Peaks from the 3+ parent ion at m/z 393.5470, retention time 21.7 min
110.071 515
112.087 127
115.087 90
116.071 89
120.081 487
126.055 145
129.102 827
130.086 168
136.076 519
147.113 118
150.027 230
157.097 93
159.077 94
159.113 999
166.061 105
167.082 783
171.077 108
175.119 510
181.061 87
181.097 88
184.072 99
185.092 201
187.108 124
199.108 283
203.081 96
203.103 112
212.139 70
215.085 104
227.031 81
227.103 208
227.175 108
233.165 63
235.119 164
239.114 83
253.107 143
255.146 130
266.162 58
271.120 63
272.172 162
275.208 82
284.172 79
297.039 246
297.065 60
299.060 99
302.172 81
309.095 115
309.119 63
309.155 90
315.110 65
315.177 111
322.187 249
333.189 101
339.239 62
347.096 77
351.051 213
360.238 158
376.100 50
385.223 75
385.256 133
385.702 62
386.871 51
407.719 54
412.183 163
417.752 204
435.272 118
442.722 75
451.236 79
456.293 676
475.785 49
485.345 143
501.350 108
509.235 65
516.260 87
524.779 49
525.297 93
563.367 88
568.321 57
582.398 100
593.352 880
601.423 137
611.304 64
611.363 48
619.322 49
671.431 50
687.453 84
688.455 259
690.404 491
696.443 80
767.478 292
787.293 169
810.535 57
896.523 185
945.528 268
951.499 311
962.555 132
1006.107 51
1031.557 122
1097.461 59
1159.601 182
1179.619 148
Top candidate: ESQDRKIFR [90%]
Modifications: none
Elemental formula: C50H83N17O16
Monoisotopic mass: 1177.6204 Da
Precursor mass error: -1.0 ppm
Share of listed intensity explained: 14%
Order not shown by the fragments: none
Fragment matches:
y1 +R 175.119
y2 +F 322.187
y3 +I 435.272
y4 +K 563.367
y5 2+ +R 360.238
y6 2+ +D 417.752
y7 +Q 962.555
y8 2+ +S 525.297
y7-NH3 945.528
Imm-R-NH3 112.087
Imm-F 120.081

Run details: Taxonomy: Homo sapiens. Sample details: material: lung tumor tissue; clinical group: non-small cell lung carcinoma; extract: MHC class I immunoprecipitation (W6/32), eluted peptides. No protease was added before measurement. Which instrument? orbitrap.